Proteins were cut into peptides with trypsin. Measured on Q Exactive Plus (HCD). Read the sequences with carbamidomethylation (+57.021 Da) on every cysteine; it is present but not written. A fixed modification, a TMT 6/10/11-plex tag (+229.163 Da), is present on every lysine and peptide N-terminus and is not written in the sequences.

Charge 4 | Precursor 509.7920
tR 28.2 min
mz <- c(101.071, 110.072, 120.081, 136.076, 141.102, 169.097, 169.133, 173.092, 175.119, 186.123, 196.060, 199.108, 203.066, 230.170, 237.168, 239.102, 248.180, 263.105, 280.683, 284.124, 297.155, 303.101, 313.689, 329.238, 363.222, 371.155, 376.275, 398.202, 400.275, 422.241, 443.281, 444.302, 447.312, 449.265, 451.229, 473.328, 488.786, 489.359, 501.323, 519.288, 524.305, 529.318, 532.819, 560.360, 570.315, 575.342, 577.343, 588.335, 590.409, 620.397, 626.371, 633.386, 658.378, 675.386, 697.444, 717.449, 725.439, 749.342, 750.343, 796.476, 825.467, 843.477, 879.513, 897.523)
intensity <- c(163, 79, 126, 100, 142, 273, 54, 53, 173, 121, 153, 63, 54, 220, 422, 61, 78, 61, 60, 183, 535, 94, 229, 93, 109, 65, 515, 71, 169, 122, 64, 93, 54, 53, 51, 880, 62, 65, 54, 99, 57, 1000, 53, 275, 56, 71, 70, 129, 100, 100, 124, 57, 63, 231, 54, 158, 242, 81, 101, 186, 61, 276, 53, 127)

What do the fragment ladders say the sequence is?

In neutral form, the 4+ precursor at m/z 509.7920 has a mass of 2035.139 Da.

The y-ion series, read from the C-terminus, with a start of 19.018 (water plus a proton):
y1 376.275: +357.257 = K(+229.16)
y2 473.328: +97.053 = P
y3 560.360: +87.032 = S
y4 675.386: +115.026 = D
y6 843.477: +168.091 = a gap consistent with A + P
End of the y ladder to MH+: 1192.67 = residues left unassigned

b series, read from the N-terminus, starting from a proton (1.007):
b1 329.238: +328.231 = V with the terminal +229.16
b2 400.275: +71.037 = A
b3 529.318: +129.043 = E
b4 626.371: +97.053 = P
b5 725.439: +99.068 = V
b6 796.476: +71.037 = A
b7 897.523: +101.047 = T

Given the precursor mass, the b ion at 897.523 and the y ion at 843.477 break bonds that are 296.15 apart: residues left unassigned

What the steps support is VAEPVAT{296.15}{168.091}DSPK; they leave the rest open.

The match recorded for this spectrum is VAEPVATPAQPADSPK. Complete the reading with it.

296.15: PAQ, 296.148 by calculation
168.091: PA, 168.090 by calculation
Total: 2035.136 Da calculated, 2035.139 Da from the precursor.

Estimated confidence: 99%
Interpreted peaks: 101.071 [imm Q], 141.102 [int PA-CO], 169.097 [int PA], 173.092 [int AT], 199.108 [int TP], 203.066 [int DS], 230.170 [whole tag], 237.168 [y2²⁺], 280.683 [y3²⁺], 284.124 [int PAD], 297.155 [int PAQ], 329.238 [b1], 371.155 [int PADS], 376.275 [y1], 398.202 [int TPAQ], 400.275 [b2], 422.241 [y6²⁺], 473.328 [y2], 501.323 [a3], 529.318 [b3], 560.360 [y3], 570.315 [y9²⁺], 626.371 [b4], 675.386 [y4], 697.444 [a5], 725.439 [b5], 796.476 [b6], 825.467 [y6-H2O], 843.477 [y6], 879.513 [b7-H2O], 897.523 [b7]